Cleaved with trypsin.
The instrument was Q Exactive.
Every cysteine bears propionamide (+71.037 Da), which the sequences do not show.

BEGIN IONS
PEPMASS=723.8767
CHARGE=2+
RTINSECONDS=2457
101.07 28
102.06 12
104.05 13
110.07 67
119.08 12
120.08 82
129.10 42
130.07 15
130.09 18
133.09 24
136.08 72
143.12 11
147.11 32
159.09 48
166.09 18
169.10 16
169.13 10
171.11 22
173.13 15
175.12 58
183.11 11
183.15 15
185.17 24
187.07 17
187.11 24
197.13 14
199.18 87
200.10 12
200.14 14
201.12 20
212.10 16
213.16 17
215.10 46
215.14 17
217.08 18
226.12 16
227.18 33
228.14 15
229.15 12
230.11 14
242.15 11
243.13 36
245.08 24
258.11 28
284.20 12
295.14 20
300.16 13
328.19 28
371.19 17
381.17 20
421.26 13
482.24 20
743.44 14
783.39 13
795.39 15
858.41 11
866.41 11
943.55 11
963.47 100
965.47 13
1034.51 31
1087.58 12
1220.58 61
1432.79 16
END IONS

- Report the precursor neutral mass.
  1445.739 Da = 2 × (m/z − 1.00728).

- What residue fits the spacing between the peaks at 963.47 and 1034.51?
  The gap comes to 71.04. The residue that fits is alanine (A), residue mass 71.04.

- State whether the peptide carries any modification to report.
  No reportable modification.

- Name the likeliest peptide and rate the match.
  - IIGEAPAMQDVFR | firm, 99%

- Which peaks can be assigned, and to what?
  imm(Q) at 101.07; imm(E) at 102.06; imm(M) at 104.05; imm(F) at 120.08; y1 at 175.12; a2 at 199.18; b2 at 227.18; internal GEA at 258.11; b3 at 284.20; internal IGE at 300.16; internal IGEA at 371.19; y3 at 421.26; y8^2 at 482.24; b8 at 783.39; y6 at 795.39; y7 at 866.41; y8 at 963.47; y9 at 1034.51; y11 at 1220.58

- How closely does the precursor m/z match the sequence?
  theoretical_mz=723.8741; error=+3.6 ppm.